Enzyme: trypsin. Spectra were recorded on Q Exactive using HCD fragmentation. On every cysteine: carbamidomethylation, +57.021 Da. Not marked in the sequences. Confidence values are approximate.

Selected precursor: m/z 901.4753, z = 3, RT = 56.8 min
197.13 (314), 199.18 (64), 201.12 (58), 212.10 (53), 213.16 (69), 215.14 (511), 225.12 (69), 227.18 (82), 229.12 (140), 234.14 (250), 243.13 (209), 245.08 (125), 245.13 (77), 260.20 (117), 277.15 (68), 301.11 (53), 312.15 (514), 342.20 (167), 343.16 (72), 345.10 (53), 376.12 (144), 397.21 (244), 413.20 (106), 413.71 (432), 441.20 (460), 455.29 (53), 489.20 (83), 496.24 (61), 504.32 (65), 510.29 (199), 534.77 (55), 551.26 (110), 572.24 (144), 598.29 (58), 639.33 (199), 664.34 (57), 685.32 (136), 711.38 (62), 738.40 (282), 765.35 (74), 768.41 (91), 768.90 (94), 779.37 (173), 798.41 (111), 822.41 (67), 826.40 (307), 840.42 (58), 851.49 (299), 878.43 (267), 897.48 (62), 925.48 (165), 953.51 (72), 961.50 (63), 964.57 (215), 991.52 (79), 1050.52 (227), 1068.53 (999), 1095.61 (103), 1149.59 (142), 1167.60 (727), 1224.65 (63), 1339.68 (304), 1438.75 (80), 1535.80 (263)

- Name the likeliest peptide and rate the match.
  1) ELPSREQIDVPVDEMLIVELYSK (prob. 0.99)

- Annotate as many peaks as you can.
  1068.53 is b(9), 1167.60 is b(10), 312.15 is internal DVP, 215.14 is a(2), 441.20 is internal PVDE, 197.13 is internal VP, 1339.68 is y(11), 851.49 is y(7), 738.40 is y(6), 1535.80 is y(13), 234.14 is y(2), 397.21 is y(3), 1050.52 is b(9)-H2O, 964.57 is y(8), 243.13 is b(2), 639.33 is y(5), 510.29 is y(4), 342.20 is internal IVE, 572.24 is internal PVDEM, 376.12 is internal DEM, 1149.59 is b(10)-H2O, 229.12 is internal ID, 685.32 is internal PVDEML, 245.08 is internal DE, 1095.61 is y(9), 768.90 is y(13)++ isotope, 768.41 is y(13)++, 489.20 is internal DEML, 227.18 is internal LI, 1438.75 is y(12), 245.13 is internal ML, 953.51 is b(8), 225.12 is b(2)-H2O, 213.16 is internal IV, 277.15 is internal LY, 822.41 is b(7)-H2O, 199.18 is internal LI-CO, 1224.65 is y(10), 711.38 is internal PSREQI, 598.29 is internal PSREQ, 201.12 is internal ID-CO, 840.42 is b(7), 534.77 is b(9)++, 455.29 is internal LIVE